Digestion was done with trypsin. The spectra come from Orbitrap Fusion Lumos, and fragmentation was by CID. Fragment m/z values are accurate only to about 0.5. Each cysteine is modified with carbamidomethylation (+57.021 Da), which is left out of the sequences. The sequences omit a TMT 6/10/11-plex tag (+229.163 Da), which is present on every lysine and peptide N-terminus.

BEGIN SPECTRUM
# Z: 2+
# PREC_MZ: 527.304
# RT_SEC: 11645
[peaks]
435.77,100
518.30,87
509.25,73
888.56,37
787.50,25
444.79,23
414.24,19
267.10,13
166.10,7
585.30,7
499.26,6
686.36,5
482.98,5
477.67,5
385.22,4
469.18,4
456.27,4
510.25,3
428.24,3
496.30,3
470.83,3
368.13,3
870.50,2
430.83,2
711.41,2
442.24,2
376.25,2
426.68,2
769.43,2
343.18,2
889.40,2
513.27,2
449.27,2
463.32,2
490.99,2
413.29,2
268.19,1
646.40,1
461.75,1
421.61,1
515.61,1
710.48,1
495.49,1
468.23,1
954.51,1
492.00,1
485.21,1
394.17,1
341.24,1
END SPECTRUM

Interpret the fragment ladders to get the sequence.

The uncharged mass of the precursor at m/z 527.304 (2+) is 1052.593 Da.

y series (read from the C-terminus; start 19.018, water plus a proton):
y1 166.10: +147.08 = F
y2 267.10: +101.00 = T
y3 368.13: +101.03 = T
y4 469.18: +101.05 = T
y6 711.41: +242.23 = a gap, perhaps E + L/I, or N + Q
MH+ exceeds the last y ion by 342.19, corresponding to L/I with the terminal +229.16

The b series is read from the N-terminus and starts from a proton (1.007):
b2 456.27: +455.26 = a gap, perhaps E + P, or L/I + L/I, after taking off the terminal +229.16
b3 585.30: +129.03 = E
b4 686.36: +101.06 = T
b5 787.50: +101.14 = T
b6 888.56: +101.06 = T
Remainder from the last b ion to MH+ minus water: 147.03 = F

From b 456.27, y 711.41 and the neutral mass: 113.07 = L/I

ILETTTF, calculated mass 1052.596 Da, is the peptide that was matched. Caveat: nothing in these steps tells L from I.

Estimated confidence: 99%
What each peak is: 166.10 is y1+ | 267.10 is y2+ | 368.13 is y3+ | 469.18 is y4+ | 711.41 is y6+ | 456.27 is b2+ | 585.30 is b3+ | 686.36 is b4+ | 787.50 is b5+ | 888.56 is b6+ | 769.43 is b5-H2O+ | 870.50 is b6-H2O+ | 428.24 is a2+ | 518.30 is prec-H2O++ | 889.40 is b6+ iso1